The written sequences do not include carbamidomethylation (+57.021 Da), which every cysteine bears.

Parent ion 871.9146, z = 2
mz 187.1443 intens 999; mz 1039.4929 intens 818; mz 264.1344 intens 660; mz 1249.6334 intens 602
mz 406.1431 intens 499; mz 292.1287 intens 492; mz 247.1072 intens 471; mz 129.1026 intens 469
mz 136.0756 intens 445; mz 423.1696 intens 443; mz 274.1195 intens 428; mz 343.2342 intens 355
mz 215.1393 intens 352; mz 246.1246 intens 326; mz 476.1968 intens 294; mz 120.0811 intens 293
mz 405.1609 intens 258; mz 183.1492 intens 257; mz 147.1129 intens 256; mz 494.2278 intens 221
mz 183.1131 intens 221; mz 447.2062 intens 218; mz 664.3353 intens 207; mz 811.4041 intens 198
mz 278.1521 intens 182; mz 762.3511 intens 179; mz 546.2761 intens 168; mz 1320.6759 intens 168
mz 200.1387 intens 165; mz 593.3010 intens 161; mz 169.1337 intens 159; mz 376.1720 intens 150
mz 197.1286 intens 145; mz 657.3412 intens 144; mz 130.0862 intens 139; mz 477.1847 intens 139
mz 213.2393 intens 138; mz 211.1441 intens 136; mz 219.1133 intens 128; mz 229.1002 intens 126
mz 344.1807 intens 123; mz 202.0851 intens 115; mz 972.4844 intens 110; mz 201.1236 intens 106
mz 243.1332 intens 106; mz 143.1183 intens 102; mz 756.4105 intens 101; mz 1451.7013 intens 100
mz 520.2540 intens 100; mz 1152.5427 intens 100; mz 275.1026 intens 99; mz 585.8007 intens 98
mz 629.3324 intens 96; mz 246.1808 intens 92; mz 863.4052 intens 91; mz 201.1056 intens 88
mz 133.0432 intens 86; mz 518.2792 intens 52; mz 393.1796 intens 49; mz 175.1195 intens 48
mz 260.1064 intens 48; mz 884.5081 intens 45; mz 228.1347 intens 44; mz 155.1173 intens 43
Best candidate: QYMAPLPMFAVTDMK
Est. probability: 90%
Competing matches: none
Modifications: none | Chemical formula: C79H123N17O21S3 | Calculated monoisotopic mass: 1741.8242 Da | Share of listed intensity explained: 63% | Backbone bonds with an ion: 10 of 14 | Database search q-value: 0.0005 | Protein match: alpha-mannosidase (DPMN_035724, A0A9D4M9P2) | Position in protein: 1169-1183 | Observed mass: 1741.815 Da | Stretches of unproven order: Q1-Y2, A4-L6, P7-M8
Assignments:
mz 187.1443 intens 999 unknown; mz 1039.4929 intens 818 y9+; mz 264.1344 intens 660 a2+; mz 1249.6334 intens 602 unknown
mz 406.1431 intens 499 b3-NH3+; mz 292.1287 intens 492 b2+; mz 247.1072 intens 471 unknown; mz 129.1026 intens 469 y1-H2O+
mz 136.0756 intens 445 immonium Y; mz 423.1696 intens 443 b3+; mz 274.1195 intens 428 b2-H2O+; mz 343.2342 intens 355 unknown
mz 215.1393 intens 352 unknown; mz 246.1246 intens 326 unknown; mz 476.1968 intens 294 b4-H2O+; mz 120.0811 intens 293 immonium F
mz 405.1609 intens 258 b3-H2O+; mz 183.1492 intens 257 internal PL-CO; mz 147.1129 intens 256 y1+; mz 494.2278 intens 221 y4+
mz 183.1131 intens 221 internal VT-H2O; mz 447.2062 intens 218 internal PMFA; mz 664.3353 intens 207 y6+; mz 811.4041 intens 198 y7+
mz 278.1521 intens 182 y2+; mz 762.3511 intens 179 unknown; mz 546.2761 intens 168 internal PMFAV; mz 1320.6759 intens 168 y12+
mz 200.1387 intens 165 unknown; mz 593.3010 intens 161 y5+; mz 169.1337 intens 159 unknown; mz 376.1720 intens 150 internal PMF
mz 197.1286 intens 145 unknown; mz 657.3412 intens 144 internal PLPMFA; mz 130.0862 intens 139 y1-NH3+; mz 477.1847 intens 139 b4-NH3+
mz 213.2393 intens 138 unknown; mz 211.1441 intens 136 internal PL; mz 219.1133 intens 128 internal FA; mz 229.1002 intens 126 internal PM
mz 344.1807 intens 123 unknown; mz 202.0851 intens 115 unknown; mz 972.4844 intens 110 unknown; mz 201.1236 intens 106 internal VT
mz 243.1332 intens 106 unknown; mz 143.1183 intens 102 unknown; mz 756.4105 intens 101 unknown; mz 1451.7013 intens 100 y13+
mz 520.2540 intens 100 y9++; mz 1152.5427 intens 100 unknown; mz 275.1026 intens 99 b2-NH3+; mz 585.8007 intens 98 unknown
mz 629.3324 intens 96 unknown; mz 246.1808 intens 92 unknown; mz 863.4052 intens 91 p-NH3++; mz 201.1056 intens 88 internal PM-CO
mz 133.0432 intens 86 unknown; mz 518.2792 intens 52 unknown; mz 393.1796 intens 49 y3+; mz 175.1195 intens 48 unknown
mz 260.1064 intens 48 unknown; mz 884.5081 intens 45 unknown; mz 228.1347 intens 44 unknown; mz 155.1173 intens 43 unknown

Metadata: Source organism: Dreissena polymorpha. enzyme=trypsin. Instrument | Q Exactive HF.